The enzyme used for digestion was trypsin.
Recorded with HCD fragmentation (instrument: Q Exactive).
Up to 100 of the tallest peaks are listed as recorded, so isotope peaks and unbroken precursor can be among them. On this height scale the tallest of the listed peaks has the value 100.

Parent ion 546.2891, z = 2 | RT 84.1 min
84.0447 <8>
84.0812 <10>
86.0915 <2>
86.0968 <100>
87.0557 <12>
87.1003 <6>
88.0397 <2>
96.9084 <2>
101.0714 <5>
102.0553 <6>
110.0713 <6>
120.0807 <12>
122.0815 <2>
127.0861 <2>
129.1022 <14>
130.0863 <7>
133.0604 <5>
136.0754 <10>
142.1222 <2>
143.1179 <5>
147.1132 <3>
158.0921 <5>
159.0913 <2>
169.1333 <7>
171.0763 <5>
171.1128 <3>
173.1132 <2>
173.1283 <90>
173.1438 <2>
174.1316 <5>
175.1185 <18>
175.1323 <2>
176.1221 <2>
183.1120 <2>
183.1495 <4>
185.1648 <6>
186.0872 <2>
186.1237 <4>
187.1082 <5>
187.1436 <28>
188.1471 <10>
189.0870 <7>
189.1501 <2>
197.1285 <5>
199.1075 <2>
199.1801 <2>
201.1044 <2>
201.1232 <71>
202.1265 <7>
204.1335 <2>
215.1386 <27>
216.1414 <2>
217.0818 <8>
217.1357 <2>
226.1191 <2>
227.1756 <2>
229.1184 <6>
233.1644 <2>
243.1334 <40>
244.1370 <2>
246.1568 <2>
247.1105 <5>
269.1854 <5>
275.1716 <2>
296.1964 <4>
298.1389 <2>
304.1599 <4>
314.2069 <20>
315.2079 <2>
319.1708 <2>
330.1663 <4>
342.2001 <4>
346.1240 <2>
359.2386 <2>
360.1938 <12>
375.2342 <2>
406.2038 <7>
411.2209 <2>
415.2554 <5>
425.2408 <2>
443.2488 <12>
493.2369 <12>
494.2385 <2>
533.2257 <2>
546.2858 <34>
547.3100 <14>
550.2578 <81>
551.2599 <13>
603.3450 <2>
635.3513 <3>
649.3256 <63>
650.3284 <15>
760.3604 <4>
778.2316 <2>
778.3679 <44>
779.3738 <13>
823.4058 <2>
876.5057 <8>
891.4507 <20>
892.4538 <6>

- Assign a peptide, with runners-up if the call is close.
  1. SLLEVGSSGSR (firm, 99%)

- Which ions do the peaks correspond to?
  86.0968 → imm(L/I)
173.1283 → a2+
550.2578 → y6+
201.1232 → b2+
649.3256 → y7+
778.3679 → y8+
243.1334 → internal-LE
546.2858 → parent++
215.1386 → internal-LE-CO
891.4507 → y9+
314.2069 → b3+
175.1185 → y1+
650.3284 → y7+ iso1
551.2599 → y6+ iso1
779.3738 → y8+ iso1
443.2488 → b4+
493.2369 → y5+
84.0447 → imm(E-H2O)
202.1265 → b2+ iso1
406.2038 → y4+
892.4538 → y9+ iso1
87.1003 → imm(L/I) iso1
229.1184 → internal-EV
102.0553 → imm(E)
415.2554 → a4+
174.1316 → a2+ iso1
158.0921 → y1-NH3+
342.2001 → internal-LEV
296.1964 → b3-H2O+
760.3604 → y8-H2O+
216.1414 → internal-LE-CO iso1
315.2079 → b3+ iso1
199.1801 → internal-LL-CO
176.1221 → y1+ iso1
319.1708 → y3+
244.1370 → internal-LE iso1
183.1120 → b2-H2O+
533.2257 → y6-NH3+
494.2385 → y5+ iso1
425.2408 → b4-H2O+
227.1756 → internal-LL

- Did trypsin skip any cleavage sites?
  No missed sites.